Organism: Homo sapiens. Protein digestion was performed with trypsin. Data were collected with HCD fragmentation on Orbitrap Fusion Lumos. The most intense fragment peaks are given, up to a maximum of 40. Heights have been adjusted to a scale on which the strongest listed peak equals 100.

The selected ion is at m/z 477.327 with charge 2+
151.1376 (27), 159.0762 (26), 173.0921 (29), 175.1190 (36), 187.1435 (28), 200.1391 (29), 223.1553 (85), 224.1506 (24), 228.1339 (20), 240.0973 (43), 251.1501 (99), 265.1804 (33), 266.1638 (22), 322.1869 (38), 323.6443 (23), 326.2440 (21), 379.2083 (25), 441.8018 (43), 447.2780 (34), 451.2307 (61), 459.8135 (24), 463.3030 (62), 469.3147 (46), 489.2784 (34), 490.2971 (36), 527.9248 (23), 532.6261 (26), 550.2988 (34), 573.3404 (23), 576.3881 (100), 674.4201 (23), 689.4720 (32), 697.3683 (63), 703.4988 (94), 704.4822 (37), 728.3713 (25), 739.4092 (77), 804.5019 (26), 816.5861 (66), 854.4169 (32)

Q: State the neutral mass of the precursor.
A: 952.639 Da [(m/z − 1.00728) × 2].

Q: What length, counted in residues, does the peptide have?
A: 8 residues in total.

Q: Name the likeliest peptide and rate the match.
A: HLIVLINK[+4.0251]
Probability correct: 99%
Also possible: -

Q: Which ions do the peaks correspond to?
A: 151.1376 [y1], 223.1553 [a2], 251.1501 [b2], 265.1804 [y2], 326.2440 [internal LIV], 463.3030 [b4], 576.3881 [b5], 689.4720 [b6], 703.4988 [y6], 816.5861 [y7]

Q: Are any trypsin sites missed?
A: None.

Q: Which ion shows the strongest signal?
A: Ion: b5. m/z: 576.3881. Corresponds to the first 5 residues (HLIVL), charge 1+.

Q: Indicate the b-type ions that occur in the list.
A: b2, b4, b5 and b6.